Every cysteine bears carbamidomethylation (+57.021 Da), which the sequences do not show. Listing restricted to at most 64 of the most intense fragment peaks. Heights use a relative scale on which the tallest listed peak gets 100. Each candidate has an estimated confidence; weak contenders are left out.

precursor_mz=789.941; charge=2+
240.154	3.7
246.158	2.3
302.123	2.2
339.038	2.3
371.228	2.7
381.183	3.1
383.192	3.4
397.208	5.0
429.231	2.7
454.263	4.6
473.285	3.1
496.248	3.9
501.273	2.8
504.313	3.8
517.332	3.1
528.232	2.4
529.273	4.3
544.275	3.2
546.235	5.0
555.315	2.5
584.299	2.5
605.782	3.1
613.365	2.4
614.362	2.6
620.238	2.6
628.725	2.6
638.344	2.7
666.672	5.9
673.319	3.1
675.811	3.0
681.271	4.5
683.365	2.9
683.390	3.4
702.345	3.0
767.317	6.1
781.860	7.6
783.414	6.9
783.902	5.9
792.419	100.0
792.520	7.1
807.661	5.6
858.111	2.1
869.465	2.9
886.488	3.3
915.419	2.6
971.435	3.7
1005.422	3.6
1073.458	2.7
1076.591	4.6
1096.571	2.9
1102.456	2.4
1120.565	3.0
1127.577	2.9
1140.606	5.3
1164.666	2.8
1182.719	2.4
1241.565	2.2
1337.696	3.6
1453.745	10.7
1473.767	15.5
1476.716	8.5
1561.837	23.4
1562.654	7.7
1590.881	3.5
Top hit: KLEELQQK(hib)VSYK (confidence 35%); else KLEELQQKVSYK(hib) (confidence 5%)
The fragments leave the site open.
Observed mass: 1577.867 Da
Marked peaks for the first candidate: y3 397.21; y10 1337.70; b3 371.23; b7 869.47; b9-H2O 1164.67

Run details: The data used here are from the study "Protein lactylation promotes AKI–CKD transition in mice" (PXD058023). Biological source: Mus musculus. Conditions of this sample: material: kidney. Enzyme used for proteolysis: trypsin. The experiment used timsTOF Pro as its mass spectrometer. Where isotope peaks gave a fragment's charge, it was converted to its singly charged m/z.